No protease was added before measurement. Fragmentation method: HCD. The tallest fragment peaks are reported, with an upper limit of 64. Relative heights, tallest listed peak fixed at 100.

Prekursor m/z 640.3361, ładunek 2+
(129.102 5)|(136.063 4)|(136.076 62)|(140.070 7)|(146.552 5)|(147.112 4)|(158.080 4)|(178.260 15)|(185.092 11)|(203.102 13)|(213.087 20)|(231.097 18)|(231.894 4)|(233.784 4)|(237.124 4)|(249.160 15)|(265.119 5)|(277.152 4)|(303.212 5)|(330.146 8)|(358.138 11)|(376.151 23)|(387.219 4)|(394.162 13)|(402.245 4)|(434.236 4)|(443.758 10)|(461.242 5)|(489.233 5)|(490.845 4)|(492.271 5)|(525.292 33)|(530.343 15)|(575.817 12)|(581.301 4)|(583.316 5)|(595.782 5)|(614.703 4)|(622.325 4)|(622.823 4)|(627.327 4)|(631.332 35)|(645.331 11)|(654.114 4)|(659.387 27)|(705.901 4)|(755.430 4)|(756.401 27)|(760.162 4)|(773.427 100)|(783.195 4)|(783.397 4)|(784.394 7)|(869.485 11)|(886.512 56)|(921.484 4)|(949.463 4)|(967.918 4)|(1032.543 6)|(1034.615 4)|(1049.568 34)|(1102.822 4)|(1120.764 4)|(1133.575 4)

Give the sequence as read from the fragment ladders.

Neutral precursor mass: 1278.658 Da, from m/z 640.3361 at charge 2+.

The y ions, taken from the C-terminus, build up from water plus a proton (19.018):
y1 147.112: +128.094 = K
y2 303.212: +156.100 = R
y4 530.343: +227.131 = a gap that fits A + R, or L/I + N, or Q + V (order open)
y5 659.387: +129.044 = E
y6 773.427: +114.040 = N
y7 886.512: +113.085 = L/I
y8 1049.568: +163.056 = Y
Remainder from the last y ion to MH+: 230.10 = a gap that fits E + T, or M + V (order open)

The b ions, taken from the N-terminus, build up from a proton (1.007):
b2 231.097: +230.090 = a gap that fits E + T, or M + V (order open)
b3 394.162: +163.065 = Y
b 1133.575: +739.413 = a gap that this step does not resolve
Subtracting water and the last b ion from MH+: 128.08 = K

Combined: [230.090]YLNE[227.131]RK. These steps give only the mass of each gap. L = Leu or Ile.

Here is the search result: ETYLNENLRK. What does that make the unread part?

ET weighs 230.090, for the gap of 230.090.
NL weighs 227.127, for the gap of 227.131.
Whole peptide: calculated 1278.657 Da, measured 1278.658.

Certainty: 99%
Labelled peaks: y1-H2O at 129.102, immonium Y at 136.076, y1 at 147.112, a2 at 203.102, b2-H2O at 213.087, b2 at 231.097, int. TY-CO at 237.124, int. TY at 265.119, y2 at 303.212, int. NEN at 358.138, b3-H2O at 376.151, y6++ at 387.219, b3 at 394.162, y7++ at 443.758, b4-H2O at 489.233, y8++ at 525.292, y4 at 530.343, y9++ at 575.817, prec-H2O++ at 631.332, y5 at 659.387, y6-H2O at 755.430, y6-NH3 at 756.401, y6 at 773.427, y7-NH3 at 869.485, y7 at 886.512, y8-NH3 at 1032.543, y8 at 1049.568, b9 at 1133.575